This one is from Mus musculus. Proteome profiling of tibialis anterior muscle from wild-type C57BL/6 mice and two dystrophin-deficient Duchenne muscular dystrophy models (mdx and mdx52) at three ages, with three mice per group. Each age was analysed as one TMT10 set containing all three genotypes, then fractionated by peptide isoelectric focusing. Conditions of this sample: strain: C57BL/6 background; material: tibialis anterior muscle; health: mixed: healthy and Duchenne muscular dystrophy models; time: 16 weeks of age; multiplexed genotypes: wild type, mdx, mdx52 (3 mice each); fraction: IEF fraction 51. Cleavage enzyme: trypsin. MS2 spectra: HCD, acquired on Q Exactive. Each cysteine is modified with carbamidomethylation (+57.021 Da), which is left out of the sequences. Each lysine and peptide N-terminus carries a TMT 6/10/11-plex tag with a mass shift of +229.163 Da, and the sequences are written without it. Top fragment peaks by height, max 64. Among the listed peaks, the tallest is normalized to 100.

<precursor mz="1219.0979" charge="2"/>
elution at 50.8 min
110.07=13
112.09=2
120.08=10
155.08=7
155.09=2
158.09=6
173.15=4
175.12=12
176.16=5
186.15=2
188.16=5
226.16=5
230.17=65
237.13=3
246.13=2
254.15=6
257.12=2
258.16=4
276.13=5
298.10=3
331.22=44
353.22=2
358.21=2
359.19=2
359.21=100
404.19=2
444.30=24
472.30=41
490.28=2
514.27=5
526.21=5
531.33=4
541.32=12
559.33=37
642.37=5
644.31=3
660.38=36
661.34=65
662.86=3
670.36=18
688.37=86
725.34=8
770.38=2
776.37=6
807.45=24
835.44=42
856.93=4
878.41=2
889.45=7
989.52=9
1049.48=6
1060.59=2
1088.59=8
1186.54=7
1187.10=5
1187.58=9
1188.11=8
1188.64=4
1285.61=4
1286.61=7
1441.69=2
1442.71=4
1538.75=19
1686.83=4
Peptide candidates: {"EISEFPGVVHCLDFQQM[Oxidation]R": "99%"}
Theoretical neutral mass: 2436.1769 Da | Mass error: +1.8 ppm | Intensity explained: 92% | Protein's organism: Mus musculus
Peak identities: 110.07 immonium H, 112.09 immonium R-NH3, 120.08 immonium F, 155.08 PG internal, 158.09 y1-NH3, 175.12 y1, 230.17 intact tag, 237.13 VH internal, 254.15 PGV internal, 257.12 QQ internal, 258.16 y2-CH4SO, 276.13 FQ internal, 298.10 HC internal, 331.22 a1, 353.22 PGVV internal, 359.21 b1, 404.19 FQQ internal, 444.30 a2, 472.30 b2, 490.28 PGVVH internal, 514.27 y4-CH4SO, 526.21 HCLD internal, 531.33 a3, 541.32 b3-H2O, 559.33 b3, 660.38 a4, 661.34 y5-CH4SO, 662.86 b10^2, 670.36 b4-H2O, 688.37 b4, 725.34 y5, 776.37 y6-CH4SO, 807.45 a5, 835.44 b5, 856.93 b13^2, 889.45 y7-CH4SO, 989.52 b7, 1049.48 y8-CH4SO, 1060.59 a8, 1088.59 b8, 1186.54 y9-CH4SO, 1187.10 prec-CH4SO^2, 1285.61 y10-CH4SO, 1286.61 y10-CH4SO M+1, 1538.75 y13-CH4SO